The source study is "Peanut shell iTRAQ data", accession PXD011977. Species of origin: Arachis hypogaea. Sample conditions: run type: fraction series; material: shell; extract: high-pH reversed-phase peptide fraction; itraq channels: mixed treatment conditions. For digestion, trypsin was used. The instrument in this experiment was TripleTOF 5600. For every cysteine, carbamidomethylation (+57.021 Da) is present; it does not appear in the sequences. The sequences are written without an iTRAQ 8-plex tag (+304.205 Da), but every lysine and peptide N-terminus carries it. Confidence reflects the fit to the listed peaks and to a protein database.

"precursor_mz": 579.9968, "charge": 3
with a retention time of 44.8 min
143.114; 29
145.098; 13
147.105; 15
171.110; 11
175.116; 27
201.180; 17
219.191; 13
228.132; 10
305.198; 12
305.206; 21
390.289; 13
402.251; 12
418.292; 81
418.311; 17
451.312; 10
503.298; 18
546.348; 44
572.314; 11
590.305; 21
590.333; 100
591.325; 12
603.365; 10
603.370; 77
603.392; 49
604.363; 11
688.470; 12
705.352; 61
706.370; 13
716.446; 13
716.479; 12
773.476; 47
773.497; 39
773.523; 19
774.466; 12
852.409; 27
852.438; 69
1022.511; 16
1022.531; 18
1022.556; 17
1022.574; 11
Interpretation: LQGLGIFDSTNLR
Posterior probability: 99%
Alternative assignments: none found
Mods: only the fixed ones
Molecular formula: C70[13C]7H128N21[15N]O23
Calculated mass: 1736.9728 Da
Precursor error: -2.4 ppm
Share of listed intensity explained: 53%
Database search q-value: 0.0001
Species: Arachis hypogaea
Precursor neutral mass: 1736.969 Da
Peaks accounted for:
143.114; 29 <?>
145.098; 13 <?>
147.105; 15 <?>
171.110; 11 <GL internal>
175.116; 27 <y1>
201.180; 17 <?>
219.191; 13 <?>
228.132; 10 <NL internal>
305.198; 12 <?>
305.206; 21 <?>
390.289; 13 <?>
402.251; 12 <y3>
418.292; 81 <b1>
418.311; 17 <?>
451.312; 10 <?>
503.298; 18 <y4>
546.348; 44 <b2>
572.314; 11 <y5-H2O>
590.305; 21 <?>
590.333; 100 <y5>
591.325; 12 <?>
603.365; 10 <?>
603.370; 77 <b3>
603.392; 49 <?>
604.363; 11 <?>
688.470; 12 <?>
705.352; 61 <y6>
706.370; 13 <?>
716.446; 13 <b4>
716.479; 12 <?>
773.476; 47 <b5>
773.497; 39 <?>
773.523; 19 <?>
774.466; 12 <?>
852.409; 27 <y7>
852.438; 69 <?>
1022.511; 16 <?>
1022.531; 18 <y9>
1022.556; 17 <?>
1022.574; 11 <?>